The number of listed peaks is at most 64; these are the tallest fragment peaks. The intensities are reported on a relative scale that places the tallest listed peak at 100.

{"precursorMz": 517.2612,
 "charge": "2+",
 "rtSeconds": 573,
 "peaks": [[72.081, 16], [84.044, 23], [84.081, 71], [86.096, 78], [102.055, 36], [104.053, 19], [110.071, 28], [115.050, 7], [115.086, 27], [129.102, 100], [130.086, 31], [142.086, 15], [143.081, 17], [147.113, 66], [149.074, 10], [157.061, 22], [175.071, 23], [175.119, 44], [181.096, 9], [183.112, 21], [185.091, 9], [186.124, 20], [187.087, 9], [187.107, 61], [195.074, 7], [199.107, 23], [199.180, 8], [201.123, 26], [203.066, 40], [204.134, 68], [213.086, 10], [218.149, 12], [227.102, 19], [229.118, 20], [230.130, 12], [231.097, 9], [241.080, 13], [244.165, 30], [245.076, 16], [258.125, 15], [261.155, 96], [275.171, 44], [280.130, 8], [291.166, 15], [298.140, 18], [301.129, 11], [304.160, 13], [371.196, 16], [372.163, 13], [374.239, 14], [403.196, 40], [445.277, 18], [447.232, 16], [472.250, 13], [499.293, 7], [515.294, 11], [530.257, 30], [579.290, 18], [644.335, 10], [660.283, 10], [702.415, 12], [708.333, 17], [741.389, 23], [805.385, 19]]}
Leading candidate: SDEK(cm)AAVAGK (0.75)
Precursor neutral mass: 1032.508 Da
What each peak is: 147.11 y1 +K, 204.13 y2 +G, 275.17 y3 +A, 374.24 y4 +V, 445.28 y5 +A, 702.42 y7 +K(cm)A, 203.07 b2 +SD, 660.28 b6, 129.10 y1-H2O, 130.09 y1-NH3, 186.12 y2-H2O, 187.11 y2-NH3, 175.07 a2, 72.08 imm V, 84.04 imm E-H2O, 84.08 imm K-NH3, 102.06 imm E

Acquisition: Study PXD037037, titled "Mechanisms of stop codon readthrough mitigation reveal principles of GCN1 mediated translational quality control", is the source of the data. Organisms in this study: Caenorhabditis elegans and Homo sapiens. Digest: trypsin. Mass spectrometer: Q Exactive HF. Fragmentation method: HCD.